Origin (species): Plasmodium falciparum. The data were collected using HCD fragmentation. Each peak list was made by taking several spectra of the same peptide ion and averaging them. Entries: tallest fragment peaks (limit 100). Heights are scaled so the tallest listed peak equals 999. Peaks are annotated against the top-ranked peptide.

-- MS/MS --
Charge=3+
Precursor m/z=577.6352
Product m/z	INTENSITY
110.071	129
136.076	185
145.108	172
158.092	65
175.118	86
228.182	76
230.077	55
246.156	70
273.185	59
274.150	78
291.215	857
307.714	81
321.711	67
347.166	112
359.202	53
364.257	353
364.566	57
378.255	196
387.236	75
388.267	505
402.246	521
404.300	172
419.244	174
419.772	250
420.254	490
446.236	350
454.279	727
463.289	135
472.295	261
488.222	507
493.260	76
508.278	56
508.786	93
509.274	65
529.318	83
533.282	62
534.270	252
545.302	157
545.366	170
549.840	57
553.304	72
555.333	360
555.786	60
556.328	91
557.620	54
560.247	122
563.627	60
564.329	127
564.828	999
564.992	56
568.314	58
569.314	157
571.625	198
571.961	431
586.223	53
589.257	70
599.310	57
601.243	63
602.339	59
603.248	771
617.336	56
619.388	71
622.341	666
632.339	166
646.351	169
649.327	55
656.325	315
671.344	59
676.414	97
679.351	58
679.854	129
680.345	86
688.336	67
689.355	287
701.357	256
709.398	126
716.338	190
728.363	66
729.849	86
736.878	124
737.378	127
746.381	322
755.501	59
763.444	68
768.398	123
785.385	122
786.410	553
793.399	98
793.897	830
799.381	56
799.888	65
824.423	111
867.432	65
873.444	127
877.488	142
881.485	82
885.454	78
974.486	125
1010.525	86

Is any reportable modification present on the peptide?
Yes. The peptide carries the following: an iTRAQ 4-plex tag on the N-terminus and an iTRAQ 4-plex tag on K12.

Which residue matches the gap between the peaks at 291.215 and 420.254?
They sit 129.039 apart, and that matches glutamate (E) (residue mass 129.043).

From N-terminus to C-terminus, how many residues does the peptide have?
Number of residues: 12.

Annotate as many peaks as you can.
y1 +K[iTRAQ4plex] (291.215) | y2 +E (420.254) | y4 +ND (649.327) | y5 +P (746.381) | y8++ +IIR (564.828) | y9++ +D (622.341) | y10++ +D (679.854) | y11++ +N (736.878) | b3 +[iTRAQ4plex]-NND (488.222) | b4 +D (603.248) | b5 +I (716.338) | b7++ +IR (493.260) | b10++ +PND (656.325) | y2-H2O (402.246) | y5-H2O (728.363) | y6-NH3 (885.454) | y10-NH3++ (671.344) | b4-NH3 (586.223) | a5 (688.336) | precursor-NH3+++ (571.961) | cleaved tag (145.108) | y10++ 13C (680.345) | y11++ 13C (737.378)

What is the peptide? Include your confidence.
[iTRAQ4plex]-NNDDIIRPNDEK[iTRAQ4plex]
Confidence: very high

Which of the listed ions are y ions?
y1, y2, y4, y5, y8, y9, y10 and y11.

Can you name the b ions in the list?
b3, b4, b5, b7 and b10.